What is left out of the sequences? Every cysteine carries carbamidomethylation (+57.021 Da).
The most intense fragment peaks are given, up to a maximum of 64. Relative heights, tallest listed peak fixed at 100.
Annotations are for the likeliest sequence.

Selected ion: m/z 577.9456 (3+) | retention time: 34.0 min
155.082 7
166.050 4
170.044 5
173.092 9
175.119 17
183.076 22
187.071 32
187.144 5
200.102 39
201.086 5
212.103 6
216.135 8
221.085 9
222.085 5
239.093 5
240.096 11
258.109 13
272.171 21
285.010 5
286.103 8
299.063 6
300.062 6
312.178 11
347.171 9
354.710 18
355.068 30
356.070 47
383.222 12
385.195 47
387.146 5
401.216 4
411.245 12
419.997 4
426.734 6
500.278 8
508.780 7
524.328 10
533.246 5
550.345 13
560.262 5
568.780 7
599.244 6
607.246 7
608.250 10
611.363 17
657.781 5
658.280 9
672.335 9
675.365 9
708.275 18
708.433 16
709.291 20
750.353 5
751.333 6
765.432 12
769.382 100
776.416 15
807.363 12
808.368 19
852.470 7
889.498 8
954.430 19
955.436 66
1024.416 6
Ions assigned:
ion	m/z
y1 +R	175.119
y2 +H	312.178
y3 +V	411.245
y4 +I	524.328
y5 +S	611.363
y6²⁺ +P	354.710
y7 +G	765.432
y7²⁺	383.222
y8 +S	852.470
y8²⁺	426.734
b2 +SK	216.135
b6	751.333
b9 +ESG	1024.416
y13-NH3²⁺	750.353
Rank 1: SKQEYDESGPSIVHR
How sure: 0.99
Alternative assignments: none close
PTMs: none
Error: -4.3 ppm
Matched intensity: 16%
Neutral mass: 1730.815 Da
Cleavage: one end was not made by the enzyme
Residues the ladder does not order: S1-K2, Q3-D6

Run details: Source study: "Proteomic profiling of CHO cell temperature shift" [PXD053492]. The sample analysed here came from Cricetulus griseus. Sample details: strain: CHO-K1 (monoclonal antibody producing); material: cells; medium: SFM-II; treatment: temperature shift to 31 °C. The enzyme used for digestion was trypsin. Setup: Orbitrap Eclipse, HCD.